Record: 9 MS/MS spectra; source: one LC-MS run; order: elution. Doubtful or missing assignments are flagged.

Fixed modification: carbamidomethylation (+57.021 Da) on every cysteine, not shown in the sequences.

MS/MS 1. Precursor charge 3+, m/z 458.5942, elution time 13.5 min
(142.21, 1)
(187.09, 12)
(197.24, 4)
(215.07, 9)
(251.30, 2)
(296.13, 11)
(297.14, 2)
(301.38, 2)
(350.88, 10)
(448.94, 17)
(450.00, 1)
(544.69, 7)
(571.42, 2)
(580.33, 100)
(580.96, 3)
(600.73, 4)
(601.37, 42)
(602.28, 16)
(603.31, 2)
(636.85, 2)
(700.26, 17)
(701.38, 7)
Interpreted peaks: 544.69 y11 2+ | 580.33 y12 2+ | 215.07 b2 | 197.24 b2-H2O | 187.09 a2
Proposed peptides:
1) TLAGASESTPAIKK (60%)

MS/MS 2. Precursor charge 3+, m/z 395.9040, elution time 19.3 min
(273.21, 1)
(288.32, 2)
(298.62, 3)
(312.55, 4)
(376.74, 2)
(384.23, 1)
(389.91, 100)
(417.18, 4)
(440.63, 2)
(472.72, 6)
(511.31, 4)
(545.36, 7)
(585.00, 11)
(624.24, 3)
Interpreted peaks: 288.32 y2 | 417.18 y3 | 545.36 y4 | 472.72 y8 2+ | 511.31 b5-NH3 | 389.91 prec-H2O 3+
Proposed peptides:
1) QLSKAIQELR (45%)
2) QISKAIQELR (45%)
The sequence fits with Ile and with Leu.

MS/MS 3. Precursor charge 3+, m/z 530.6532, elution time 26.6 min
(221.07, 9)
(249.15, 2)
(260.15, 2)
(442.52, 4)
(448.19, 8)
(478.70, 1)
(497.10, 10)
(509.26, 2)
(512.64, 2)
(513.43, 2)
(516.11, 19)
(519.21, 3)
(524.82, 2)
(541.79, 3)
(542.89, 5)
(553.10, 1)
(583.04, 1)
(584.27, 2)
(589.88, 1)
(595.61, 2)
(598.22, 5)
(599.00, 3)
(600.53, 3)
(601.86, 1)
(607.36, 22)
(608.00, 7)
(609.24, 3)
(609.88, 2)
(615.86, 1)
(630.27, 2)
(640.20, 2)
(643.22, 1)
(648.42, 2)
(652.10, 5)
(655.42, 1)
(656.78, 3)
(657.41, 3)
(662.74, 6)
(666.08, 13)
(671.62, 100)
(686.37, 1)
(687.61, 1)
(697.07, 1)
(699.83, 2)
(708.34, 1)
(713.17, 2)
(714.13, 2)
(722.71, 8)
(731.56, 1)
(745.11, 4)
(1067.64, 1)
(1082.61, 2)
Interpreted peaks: 542.89 y9 2+ | 607.36 y10 2+ | 671.62 y11 2+ | 448.19 y11 3+ | 745.11 y12 2+ | 497.10 y12 3+ | 249.15 b2 | 666.08 b11 2+ | 722.71 b12 2+ | 656.78 b11-H2O 2+ | 221.07 a2
Proposed peptides:
1) TFKEQLRSNLLLK (99%)

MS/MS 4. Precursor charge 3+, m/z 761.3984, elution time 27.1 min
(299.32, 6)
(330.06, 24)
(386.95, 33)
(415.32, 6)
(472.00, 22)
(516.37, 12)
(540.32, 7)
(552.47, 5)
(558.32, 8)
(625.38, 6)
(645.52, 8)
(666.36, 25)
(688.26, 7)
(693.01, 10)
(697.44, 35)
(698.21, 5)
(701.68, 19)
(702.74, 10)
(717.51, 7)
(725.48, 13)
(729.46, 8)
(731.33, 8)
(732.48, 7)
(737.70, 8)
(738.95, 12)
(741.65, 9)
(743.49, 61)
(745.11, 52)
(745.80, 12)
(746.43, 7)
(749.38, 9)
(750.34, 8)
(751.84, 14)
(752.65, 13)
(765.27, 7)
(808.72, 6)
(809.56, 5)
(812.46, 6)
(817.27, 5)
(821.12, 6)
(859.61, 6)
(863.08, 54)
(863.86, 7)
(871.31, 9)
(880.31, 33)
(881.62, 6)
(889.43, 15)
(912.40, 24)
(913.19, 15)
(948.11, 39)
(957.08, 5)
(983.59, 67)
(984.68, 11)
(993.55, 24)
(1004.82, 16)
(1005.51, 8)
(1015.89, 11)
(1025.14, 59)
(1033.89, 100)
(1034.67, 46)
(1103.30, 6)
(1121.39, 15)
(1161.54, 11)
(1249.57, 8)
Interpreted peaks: 666.36 y5 | 765.27 y6 | 880.31 y7 | 993.55 y8 | 1121.39 y9 | 1249.57 y10 | 625.38 y10 2+ | 697.44 y12 2+ | 812.46 y14 2+ | 863.08 y15 2+ | 912.40 y16 2+ | 948.11 y17 2+ | 983.59 y18 2+ | 1033.89 y19 2+ | 558.32 b6 | 330.06 b7 2+ | 889.43 b9 | 1161.54 b12 | 701.68 b14 2+ | 859.61 b17 2+ | 1025.14 y19-H2O 2+ | 299.32 b3-H2O | 540.32 b6-H2O | 871.31 b9-H2O | 693.01 b14-H2O 2+
Proposed peptides:
1) SKTAAVTDDSGKQIDVTNYLR (99%)

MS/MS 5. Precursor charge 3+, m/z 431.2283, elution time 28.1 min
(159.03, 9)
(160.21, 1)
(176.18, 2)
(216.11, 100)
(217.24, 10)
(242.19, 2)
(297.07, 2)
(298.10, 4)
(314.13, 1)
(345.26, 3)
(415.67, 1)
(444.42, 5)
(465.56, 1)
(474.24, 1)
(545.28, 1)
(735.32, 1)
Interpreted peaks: 345.26 y3 | 444.42 y4 | 735.32 b7
Proposed peptides:
1) SDSPYANIVAVR (90%)

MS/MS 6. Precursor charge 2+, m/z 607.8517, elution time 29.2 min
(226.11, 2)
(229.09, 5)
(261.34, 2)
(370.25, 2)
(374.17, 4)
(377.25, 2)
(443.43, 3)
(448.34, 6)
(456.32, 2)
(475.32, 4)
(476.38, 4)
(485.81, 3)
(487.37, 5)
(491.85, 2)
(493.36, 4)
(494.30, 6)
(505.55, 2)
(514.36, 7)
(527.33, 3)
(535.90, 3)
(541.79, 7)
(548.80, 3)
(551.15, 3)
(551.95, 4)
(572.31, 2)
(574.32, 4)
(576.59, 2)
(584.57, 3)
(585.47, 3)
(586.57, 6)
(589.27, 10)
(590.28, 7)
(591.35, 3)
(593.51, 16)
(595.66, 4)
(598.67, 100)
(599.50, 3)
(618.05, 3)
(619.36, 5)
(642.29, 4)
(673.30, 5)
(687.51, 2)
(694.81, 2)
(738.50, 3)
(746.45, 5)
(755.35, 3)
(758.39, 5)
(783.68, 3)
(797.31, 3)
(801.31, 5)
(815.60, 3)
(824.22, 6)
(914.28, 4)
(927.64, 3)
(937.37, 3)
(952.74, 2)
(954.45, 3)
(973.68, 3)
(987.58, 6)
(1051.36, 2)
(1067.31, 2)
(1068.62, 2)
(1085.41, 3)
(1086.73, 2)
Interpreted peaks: 261.34 y2 | 374.17 y3 | 487.37 y4 | 746.45 y6 | 987.58 y8 | 1086.73 y9 | 954.45 b8 | 1068.62 b9 | 598.67 prec-H2O 2+
Proposed peptides:
1) QVLQQMILNK (99%)

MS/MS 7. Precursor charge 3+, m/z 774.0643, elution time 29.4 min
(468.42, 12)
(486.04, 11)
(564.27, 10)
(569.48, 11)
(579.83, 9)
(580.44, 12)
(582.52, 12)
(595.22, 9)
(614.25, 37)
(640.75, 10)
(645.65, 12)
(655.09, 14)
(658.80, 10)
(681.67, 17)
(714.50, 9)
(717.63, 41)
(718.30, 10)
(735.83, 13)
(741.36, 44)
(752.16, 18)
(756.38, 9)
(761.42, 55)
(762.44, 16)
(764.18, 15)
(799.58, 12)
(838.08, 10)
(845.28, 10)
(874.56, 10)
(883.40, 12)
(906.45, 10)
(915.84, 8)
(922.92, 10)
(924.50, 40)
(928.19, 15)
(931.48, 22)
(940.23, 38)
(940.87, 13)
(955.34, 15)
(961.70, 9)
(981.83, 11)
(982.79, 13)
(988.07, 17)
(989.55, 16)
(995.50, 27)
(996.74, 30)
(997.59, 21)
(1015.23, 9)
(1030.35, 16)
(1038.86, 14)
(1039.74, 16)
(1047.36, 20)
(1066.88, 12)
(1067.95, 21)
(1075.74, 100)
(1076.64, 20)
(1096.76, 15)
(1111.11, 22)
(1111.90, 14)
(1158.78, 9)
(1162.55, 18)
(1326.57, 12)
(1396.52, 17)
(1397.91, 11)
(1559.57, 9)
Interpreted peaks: 614.25 y5 | 761.42 y6 | 924.50 y7 | 995.50 y8 | 579.83 y9 2+ | 883.40 y14 2+ | 940.23 y15 2+ | 996.74 y16 2+ | 1075.74 y18 2+ | 717.63 y18 3+ | 1111.11 y19 2+ | 741.36 y19 3+ | 1162.55 b11 | 981.83 b17 2+ | 906.45 y7-H2O | 762.44 y6 M+1
Proposed peptides:
1) VAGTINSRESFYAYFKQNPK (99%)

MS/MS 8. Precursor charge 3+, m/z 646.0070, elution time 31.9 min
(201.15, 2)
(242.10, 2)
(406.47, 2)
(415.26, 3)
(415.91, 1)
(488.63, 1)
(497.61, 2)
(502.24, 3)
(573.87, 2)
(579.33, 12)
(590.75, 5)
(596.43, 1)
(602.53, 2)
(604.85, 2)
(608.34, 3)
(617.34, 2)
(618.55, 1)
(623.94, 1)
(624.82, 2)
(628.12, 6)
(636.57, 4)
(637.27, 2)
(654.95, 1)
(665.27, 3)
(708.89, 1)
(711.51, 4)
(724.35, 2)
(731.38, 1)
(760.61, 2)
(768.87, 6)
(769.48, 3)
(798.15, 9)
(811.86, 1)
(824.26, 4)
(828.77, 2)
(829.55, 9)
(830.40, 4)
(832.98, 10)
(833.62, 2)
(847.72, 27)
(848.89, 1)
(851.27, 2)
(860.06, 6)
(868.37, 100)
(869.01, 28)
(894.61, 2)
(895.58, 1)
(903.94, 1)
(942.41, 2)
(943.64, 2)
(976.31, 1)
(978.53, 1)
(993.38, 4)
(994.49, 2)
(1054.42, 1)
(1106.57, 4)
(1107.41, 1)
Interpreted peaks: 502.24 y4 | 665.27 y5 | 851.27 y6 | 590.75 y9 2+ | 711.51 y11 2+ | 768.87 y12 2+ | 832.98 y13 2+ | 868.37 y14 2+ | 579.33 y14 3+ | 201.15 b2 | 628.12 b6 | 636.57 b11 2+
Proposed peptides:
1) SIAQDLQSNKWYLNQK (99%)

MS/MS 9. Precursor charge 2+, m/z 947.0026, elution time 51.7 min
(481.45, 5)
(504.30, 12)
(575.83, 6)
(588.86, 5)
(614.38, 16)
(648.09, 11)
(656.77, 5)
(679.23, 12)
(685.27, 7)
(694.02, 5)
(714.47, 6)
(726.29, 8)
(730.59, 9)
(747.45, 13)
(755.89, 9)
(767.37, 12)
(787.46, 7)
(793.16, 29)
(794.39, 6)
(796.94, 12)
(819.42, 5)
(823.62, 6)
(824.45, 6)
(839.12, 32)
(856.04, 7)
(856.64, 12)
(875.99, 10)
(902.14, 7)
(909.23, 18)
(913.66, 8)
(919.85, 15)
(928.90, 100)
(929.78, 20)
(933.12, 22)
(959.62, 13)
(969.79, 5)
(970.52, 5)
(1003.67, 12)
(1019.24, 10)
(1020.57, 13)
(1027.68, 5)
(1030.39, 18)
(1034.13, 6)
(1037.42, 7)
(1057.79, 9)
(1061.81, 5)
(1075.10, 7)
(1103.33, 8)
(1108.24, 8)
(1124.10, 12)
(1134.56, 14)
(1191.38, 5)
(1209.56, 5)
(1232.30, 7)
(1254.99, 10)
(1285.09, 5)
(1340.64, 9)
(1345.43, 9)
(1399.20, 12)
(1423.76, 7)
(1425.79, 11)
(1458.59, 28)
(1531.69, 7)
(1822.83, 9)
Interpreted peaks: 1209.56 y11 | 856.64 b9 | 1003.67 b10 | 1020.57 y9-NH3 | 839.12 y16-H2O 2+ | 767.37 b8-H2O
Proposed peptides:
1) VVPGMSLTAFQTLLTSNN (90%)

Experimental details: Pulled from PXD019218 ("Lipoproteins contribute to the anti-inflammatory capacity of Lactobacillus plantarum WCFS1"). Species of origin: Lactiplantibacillus plantarum WCFS1. Proteins were subjected to digestion with trypsin. Instrument and fragmentation method: LTQ Orbitrap, CID. Expect fragment mass errors of up to 0.5 m/z.